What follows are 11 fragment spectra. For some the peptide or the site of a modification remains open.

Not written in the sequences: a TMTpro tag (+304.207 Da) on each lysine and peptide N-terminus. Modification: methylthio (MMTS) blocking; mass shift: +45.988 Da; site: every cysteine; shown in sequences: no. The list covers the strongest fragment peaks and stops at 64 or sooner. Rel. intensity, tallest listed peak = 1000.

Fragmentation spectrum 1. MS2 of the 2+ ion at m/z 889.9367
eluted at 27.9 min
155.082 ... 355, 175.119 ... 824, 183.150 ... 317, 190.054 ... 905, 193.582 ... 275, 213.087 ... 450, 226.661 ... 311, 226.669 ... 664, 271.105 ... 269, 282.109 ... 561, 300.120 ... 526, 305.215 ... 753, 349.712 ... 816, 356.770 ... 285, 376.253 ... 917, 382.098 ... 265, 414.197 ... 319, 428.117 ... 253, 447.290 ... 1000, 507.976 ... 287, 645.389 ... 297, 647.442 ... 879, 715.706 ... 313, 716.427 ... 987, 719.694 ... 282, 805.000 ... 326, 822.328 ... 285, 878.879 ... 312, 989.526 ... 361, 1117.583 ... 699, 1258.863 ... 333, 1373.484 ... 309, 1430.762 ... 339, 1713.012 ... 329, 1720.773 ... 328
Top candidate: AAPTAASDQPDSAATT (prob. 0.80)
Peak annotations:
282.109: internal-PDS-H2O
300.120: internal-PDS
305.215: cleaved tag
376.253: b1
447.290: b2
645.389: b4
716.427: b5
989.526: b8
1117.583: b9

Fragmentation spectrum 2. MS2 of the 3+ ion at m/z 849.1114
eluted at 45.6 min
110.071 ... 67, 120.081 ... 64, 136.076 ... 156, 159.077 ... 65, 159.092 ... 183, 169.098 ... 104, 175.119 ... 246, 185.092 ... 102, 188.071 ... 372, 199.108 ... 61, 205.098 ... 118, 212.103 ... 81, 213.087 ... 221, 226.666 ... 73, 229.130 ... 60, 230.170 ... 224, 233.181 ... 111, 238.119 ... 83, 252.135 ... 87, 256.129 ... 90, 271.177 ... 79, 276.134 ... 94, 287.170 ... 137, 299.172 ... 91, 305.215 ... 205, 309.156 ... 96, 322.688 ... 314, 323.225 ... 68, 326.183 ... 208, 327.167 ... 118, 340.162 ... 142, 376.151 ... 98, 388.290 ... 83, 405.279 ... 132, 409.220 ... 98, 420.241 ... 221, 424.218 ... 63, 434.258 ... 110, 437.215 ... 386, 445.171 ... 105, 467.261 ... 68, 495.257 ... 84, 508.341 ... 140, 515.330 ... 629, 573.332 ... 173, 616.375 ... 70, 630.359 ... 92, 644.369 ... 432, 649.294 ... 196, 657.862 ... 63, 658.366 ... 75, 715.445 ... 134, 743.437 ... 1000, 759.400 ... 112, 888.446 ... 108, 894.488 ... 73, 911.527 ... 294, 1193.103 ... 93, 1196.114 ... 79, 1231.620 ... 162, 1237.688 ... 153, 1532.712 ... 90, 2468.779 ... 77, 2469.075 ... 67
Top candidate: EFKGEDLTEEEDGGIIR (prob. 0.99)
Peak annotations:
120.081: Imm-F
175.119: y1
271.177: y2-NH3
305.215: cleaved tag
434.258: b1
515.330: y5
630.359: y6
657.862: b6 2+
658.366: b6 2+ iso1
759.400: y7
888.446: y8
1231.620: y11
1532.712: y14

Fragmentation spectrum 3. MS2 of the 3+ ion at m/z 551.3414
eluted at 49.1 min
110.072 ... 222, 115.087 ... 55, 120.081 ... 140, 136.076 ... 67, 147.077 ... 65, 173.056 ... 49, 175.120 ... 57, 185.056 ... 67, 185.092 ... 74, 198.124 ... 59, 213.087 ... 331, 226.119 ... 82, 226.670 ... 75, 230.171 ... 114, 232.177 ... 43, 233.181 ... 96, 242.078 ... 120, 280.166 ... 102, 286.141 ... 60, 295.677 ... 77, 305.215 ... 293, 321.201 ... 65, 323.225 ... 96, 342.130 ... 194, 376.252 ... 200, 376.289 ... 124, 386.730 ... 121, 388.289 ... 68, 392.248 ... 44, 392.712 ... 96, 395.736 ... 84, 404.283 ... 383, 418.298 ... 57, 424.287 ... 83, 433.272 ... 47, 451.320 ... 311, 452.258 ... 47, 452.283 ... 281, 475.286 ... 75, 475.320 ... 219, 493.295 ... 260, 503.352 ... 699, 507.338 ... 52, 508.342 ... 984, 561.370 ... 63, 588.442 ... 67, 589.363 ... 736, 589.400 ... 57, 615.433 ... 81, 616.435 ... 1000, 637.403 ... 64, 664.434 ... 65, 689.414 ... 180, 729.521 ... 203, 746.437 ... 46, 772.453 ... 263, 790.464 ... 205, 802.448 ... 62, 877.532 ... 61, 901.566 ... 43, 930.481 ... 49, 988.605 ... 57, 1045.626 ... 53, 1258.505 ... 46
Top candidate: VVLIGDSGVGK (prob. 0.99)
Peak annotations:
286.141: internal-IGD
305.215: cleaved tag
376.289: a1
404.283: b1
451.320: y1
503.352: b2
508.342: y2
588.442: a3
589.400: y3-H2O
616.435: b3
664.434: y4
729.521: b4
901.566: b6
988.605: b7
1045.626: b8

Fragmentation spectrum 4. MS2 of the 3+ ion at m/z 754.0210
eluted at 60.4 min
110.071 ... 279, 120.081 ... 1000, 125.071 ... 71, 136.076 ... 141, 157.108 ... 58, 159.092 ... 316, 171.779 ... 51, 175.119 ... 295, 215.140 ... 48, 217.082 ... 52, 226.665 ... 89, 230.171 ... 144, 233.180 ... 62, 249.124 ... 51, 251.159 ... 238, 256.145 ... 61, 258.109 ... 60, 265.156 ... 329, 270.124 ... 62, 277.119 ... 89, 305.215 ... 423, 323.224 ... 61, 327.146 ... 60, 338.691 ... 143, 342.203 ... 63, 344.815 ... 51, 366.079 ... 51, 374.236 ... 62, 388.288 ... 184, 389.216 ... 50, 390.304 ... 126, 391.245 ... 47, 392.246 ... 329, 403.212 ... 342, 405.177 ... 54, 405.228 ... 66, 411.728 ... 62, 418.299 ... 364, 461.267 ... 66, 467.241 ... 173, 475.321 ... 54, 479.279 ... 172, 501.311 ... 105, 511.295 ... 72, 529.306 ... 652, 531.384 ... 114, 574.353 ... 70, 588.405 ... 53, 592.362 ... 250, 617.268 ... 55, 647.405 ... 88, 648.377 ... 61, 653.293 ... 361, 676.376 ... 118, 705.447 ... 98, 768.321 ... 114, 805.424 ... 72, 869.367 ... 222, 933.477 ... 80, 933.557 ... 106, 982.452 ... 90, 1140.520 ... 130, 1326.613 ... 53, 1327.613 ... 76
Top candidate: SHFEQWGTLTDCVVMR as its M+1 isotope (prob. 0.99)
Peak annotations:
110.071: Imm-H
120.081: Imm-F
157.108: y1-H2O
159.092: Imm-W
175.119: y1
215.140: internal-TL
217.082: internal-TD
249.124: internal-FE-CO
258.109: internal-EQ
265.156: b2 2+
277.119: internal-FE
305.215: cleaved tag
327.146: y5 2+
338.691: b3 2+
366.079: internal-TDC
392.246: b1
403.212: b4 2+
405.177: internal-FEQ
405.228: y3
467.241: b5 2+
501.311: a2
511.295: b2-H2O
529.306: b2
648.377: a3
653.293: y5
676.376: b3
768.321: y6
805.424: b4
869.367: y7
933.477: b5
982.452: y8
1140.520: y10
1326.613: y11
1327.613: y11 iso1

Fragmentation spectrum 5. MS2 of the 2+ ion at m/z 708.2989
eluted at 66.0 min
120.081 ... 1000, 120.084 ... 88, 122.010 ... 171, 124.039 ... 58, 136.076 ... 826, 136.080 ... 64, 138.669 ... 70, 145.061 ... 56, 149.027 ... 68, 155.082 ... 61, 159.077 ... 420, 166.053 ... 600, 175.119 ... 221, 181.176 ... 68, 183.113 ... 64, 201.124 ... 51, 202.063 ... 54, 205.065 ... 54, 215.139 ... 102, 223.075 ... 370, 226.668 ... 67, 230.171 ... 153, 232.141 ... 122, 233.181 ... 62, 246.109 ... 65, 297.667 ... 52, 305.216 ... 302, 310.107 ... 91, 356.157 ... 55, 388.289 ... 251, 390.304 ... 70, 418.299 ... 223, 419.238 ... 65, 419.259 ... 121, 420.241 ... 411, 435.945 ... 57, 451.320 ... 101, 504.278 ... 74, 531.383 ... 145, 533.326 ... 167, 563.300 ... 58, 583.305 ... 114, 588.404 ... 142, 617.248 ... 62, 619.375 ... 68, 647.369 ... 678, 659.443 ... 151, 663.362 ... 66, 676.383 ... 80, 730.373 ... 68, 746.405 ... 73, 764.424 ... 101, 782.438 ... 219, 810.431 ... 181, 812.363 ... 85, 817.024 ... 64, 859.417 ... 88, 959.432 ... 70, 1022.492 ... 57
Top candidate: DLNYCFSGM[Oxidation] (prob. 0.99)
Peak annotations:
120.081: Imm-F
136.076: Imm-Y
145.061: internal-SG
159.077: y2-CH4SO
166.053: y1
205.065: y2-H2O
223.075: y2
246.109: y3-CH4SO
305.216: cleaved tag
310.107: y3
420.241: b1
533.326: b2
619.375: a3
647.369: b3
782.438: a4
810.431: b4
959.432: b5

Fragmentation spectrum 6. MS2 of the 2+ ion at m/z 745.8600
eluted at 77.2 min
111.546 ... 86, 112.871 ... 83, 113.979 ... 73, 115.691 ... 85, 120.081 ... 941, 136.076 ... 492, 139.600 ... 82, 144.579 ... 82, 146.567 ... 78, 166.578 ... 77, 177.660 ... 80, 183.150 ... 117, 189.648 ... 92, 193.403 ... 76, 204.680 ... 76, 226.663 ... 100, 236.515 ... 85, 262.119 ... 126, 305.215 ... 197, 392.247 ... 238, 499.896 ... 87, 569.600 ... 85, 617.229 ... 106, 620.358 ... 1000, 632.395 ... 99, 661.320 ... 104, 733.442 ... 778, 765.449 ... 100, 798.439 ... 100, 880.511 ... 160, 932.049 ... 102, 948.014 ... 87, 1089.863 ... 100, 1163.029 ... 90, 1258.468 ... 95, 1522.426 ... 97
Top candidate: SLDLFNCEVT (prob. 0.45)
Peak annotations:
120.081: Imm-F
262.119: internal-FN
305.215: cleaved tag
392.247: b1
620.358: b3
733.442: b4
880.511: b5

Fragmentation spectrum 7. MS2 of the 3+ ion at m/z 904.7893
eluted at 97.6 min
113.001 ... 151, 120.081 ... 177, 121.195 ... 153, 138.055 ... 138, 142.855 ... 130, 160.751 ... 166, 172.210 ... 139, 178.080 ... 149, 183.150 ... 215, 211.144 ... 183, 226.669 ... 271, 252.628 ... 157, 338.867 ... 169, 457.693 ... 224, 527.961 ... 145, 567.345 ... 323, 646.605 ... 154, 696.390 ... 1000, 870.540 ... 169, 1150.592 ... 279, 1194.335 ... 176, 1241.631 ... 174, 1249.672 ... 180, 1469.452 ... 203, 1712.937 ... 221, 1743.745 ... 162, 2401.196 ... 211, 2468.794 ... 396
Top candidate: YVEPIEDVPCGNIVGLVGVDQF (prob. 0.60)
Peak annotations:
120.081: Imm-F
567.345: b2
696.390: b3
1150.592: b7
1249.672: b8
2401.196: b20-H2O

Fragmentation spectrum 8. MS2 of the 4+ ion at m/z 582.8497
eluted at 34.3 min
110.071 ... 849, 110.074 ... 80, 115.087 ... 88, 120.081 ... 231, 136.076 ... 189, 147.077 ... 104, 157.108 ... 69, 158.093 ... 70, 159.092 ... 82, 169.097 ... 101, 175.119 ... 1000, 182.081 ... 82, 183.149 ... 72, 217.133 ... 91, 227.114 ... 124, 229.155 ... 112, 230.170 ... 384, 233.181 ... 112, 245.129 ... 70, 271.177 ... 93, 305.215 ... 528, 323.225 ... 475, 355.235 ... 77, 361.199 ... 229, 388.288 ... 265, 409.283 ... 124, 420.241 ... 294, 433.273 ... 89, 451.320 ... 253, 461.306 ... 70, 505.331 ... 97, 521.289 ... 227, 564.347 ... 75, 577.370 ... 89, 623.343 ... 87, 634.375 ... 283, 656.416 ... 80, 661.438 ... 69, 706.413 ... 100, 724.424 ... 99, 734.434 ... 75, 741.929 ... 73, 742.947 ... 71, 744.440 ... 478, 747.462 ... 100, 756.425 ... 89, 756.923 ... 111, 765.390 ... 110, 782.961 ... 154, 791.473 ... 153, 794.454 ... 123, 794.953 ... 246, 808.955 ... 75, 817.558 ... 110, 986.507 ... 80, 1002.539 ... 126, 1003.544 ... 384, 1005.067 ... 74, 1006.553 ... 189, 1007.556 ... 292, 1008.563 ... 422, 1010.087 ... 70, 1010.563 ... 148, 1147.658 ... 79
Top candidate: DTILPPTRPTDKPLR (prob. 0.99)
Peak annotations:
157.108: y1-H2O
158.093: y1-NH3
175.119: y1
271.177: y2-NH3
305.215: cleaved tag
409.283: y4 2+
420.241: b1
521.289: b2
634.375: b3
734.434: y10-NH3 2+
742.947: y10 2+
747.462: b4
756.425: b11 2+
756.923: b11 2+ iso1
782.961: y11-NH3 2+
791.473: y11 2+
817.558: y4

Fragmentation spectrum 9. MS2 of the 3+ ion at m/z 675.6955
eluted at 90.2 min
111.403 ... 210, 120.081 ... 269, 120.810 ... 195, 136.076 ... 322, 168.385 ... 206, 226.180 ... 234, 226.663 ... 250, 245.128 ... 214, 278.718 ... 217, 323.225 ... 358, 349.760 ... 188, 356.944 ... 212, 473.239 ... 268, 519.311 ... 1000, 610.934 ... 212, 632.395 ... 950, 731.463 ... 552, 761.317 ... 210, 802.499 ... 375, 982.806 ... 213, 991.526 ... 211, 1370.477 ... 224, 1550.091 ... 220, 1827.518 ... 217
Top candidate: VDIVAINDPFIDLNY (prob. 0.80)
Peak annotations:
120.081: Imm-F
136.076: Imm-Y
245.128: internal-PF
473.239: internal-DPFI
519.311: b2
632.395: b3
731.463: b4
802.499: b5

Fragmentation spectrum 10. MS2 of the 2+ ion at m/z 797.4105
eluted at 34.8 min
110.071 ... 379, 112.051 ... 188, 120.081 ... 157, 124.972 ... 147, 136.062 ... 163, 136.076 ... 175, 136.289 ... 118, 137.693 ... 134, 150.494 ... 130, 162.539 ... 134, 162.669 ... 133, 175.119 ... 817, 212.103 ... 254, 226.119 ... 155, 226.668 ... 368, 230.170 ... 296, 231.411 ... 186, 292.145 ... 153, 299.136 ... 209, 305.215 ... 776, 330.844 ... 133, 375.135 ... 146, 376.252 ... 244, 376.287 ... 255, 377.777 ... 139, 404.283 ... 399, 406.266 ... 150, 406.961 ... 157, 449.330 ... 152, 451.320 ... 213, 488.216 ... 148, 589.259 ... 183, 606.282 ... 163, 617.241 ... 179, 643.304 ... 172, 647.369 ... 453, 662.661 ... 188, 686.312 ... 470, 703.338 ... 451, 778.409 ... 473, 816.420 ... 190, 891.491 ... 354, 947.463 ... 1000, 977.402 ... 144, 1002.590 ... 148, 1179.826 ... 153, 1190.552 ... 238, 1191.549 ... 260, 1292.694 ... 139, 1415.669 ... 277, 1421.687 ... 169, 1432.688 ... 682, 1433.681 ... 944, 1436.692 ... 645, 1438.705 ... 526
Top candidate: VAGDMLPNSTER (prob. 0.99)
Peak annotations:
175.119: y1
299.136: internal-PNS
305.215: cleaved tag
375.135: internal-AGDM
376.287: a1
404.283: b1
589.259: y5-NH3
606.282: y5
647.369: b4
686.312: y6-NH3
703.338: y6
778.409: b5
816.420: y7
891.491: b6
947.463: y8
1190.552: y11
1191.549: y11 iso1

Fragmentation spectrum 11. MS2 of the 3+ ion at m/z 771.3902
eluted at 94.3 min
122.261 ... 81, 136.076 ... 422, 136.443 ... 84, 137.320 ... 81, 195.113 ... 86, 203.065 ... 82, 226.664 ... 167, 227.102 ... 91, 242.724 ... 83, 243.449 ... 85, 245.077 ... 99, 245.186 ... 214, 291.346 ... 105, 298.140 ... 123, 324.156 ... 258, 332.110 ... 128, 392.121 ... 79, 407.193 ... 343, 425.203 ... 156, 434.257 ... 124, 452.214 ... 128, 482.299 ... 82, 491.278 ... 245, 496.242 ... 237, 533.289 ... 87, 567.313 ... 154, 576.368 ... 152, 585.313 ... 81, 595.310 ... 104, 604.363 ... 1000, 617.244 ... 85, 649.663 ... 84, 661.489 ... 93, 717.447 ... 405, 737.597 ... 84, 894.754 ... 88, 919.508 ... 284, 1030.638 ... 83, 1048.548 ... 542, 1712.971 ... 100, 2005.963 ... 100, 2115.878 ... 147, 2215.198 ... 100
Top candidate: EGILSDEIYCPPETAVLL (prob. 0.90)
Peak annotations:
136.076: Imm-Y
195.113: internal-PP
203.065: internal-SD
227.102: internal-PE
245.077: internal-DE
245.186: y2
324.156: internal-PPE
332.110: internal-SDE
425.203: internal-PPET
434.257: b1
491.278: b2
496.242: internal-PPETA
576.368: a3
595.310: internal-PPETAV
604.363: b3
717.447: b4
919.508: b6
1048.548: b7

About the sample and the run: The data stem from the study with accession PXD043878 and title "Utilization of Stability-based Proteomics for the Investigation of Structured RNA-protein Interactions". organism=Homo sapiens. Sample conditions: strain: LNCaP; material: nuclear lysate. Digestion protease: trypsin. Note that the data were acquired on Orbitrap Exploris 480 with HCD fragmentation.